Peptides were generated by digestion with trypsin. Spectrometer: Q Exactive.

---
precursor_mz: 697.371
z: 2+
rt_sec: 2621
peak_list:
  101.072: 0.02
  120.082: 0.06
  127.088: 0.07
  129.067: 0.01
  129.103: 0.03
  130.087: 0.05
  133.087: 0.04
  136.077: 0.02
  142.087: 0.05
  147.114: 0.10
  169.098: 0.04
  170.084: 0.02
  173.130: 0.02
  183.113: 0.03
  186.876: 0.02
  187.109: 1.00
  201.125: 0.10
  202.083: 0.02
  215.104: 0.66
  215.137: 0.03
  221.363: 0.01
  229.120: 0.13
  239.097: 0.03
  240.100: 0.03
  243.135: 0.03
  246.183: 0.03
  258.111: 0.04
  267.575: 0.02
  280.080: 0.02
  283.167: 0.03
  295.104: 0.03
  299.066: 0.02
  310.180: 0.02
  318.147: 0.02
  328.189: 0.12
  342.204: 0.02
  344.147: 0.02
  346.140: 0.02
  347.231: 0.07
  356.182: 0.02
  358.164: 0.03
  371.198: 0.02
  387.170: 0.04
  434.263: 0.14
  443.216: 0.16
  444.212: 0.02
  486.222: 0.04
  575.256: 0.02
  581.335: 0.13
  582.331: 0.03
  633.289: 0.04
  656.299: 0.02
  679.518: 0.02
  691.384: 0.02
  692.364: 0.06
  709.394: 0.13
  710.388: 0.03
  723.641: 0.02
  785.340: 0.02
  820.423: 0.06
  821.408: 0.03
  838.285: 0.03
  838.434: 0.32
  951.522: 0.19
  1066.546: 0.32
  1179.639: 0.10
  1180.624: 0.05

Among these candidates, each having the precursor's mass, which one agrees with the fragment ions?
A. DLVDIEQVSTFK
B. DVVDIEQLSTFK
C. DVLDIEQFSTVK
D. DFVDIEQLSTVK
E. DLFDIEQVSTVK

Selected: C, DVLDIEQFSTVK. Matched b and y ions by option: 9 for A, 3 for B, 13 for C, 4 for D and 5 for E.

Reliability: 99%
Ions assigned:
ion	m/z
imm Q	101.072
imm F	120.082
y1-18	129.103
y1-17	130.087
y1	147.114
internal TV-28	173.130
internal TV-18	183.113
a2	187.109
internal TV	201.125
b2	215.104
internal LD	229.120
internal EQ-18	240.100
internal IE	243.135
y2	246.183
internal EQ	258.111
b3-18	310.180
b3	328.189
internal LDI	342.204
y3	347.231
internal DIE	358.164
internal IEQ	371.198
y4	434.263
b4	443.216
internal DIEQ	486.222
y5	581.335
y6-18	691.384
y6-17	692.364
y6	709.394
y7-18	820.423
y7-17	821.408
y7	838.434
y8	951.522
y9	1066.546
y10	1179.639